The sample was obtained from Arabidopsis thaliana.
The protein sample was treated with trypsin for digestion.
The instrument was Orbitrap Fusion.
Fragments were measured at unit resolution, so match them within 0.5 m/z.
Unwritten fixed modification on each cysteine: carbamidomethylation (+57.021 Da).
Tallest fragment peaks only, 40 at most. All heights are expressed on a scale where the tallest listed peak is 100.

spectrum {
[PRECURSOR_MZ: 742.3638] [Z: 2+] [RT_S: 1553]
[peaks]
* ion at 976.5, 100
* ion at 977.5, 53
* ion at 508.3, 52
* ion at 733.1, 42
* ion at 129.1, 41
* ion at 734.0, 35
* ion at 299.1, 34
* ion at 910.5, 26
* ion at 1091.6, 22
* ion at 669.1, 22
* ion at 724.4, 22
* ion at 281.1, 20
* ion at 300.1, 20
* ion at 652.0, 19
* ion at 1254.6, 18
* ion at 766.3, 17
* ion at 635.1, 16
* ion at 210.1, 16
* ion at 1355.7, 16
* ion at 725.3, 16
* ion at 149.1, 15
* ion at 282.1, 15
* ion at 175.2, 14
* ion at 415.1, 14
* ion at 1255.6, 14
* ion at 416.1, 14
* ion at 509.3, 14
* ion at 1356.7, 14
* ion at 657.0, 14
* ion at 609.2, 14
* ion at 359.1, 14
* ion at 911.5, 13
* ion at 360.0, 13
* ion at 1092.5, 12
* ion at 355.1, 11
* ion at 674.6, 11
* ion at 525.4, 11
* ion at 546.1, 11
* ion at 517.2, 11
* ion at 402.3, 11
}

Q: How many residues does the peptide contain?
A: It has 13 residues.

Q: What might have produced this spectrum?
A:
  KTYDPIGYNEGAR (99%)

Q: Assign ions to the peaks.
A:
y1 175.2
b4 508.3
b4 isotope 509.3
p-H2O++ 733.1
y7 766.3
a8 910.5
y9 976.5
y9 isotope 977.5
y10 1091.6
y10 isotope 1092.5
y11 1254.6
y11 isotope 1255.6
y12 1355.7
y12 isotope 1356.7

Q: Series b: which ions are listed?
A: b4.

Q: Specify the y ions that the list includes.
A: y1, y7, y9, y10, y11 and y12.

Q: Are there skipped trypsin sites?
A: Cleavage was missed after K1, for a total of 1.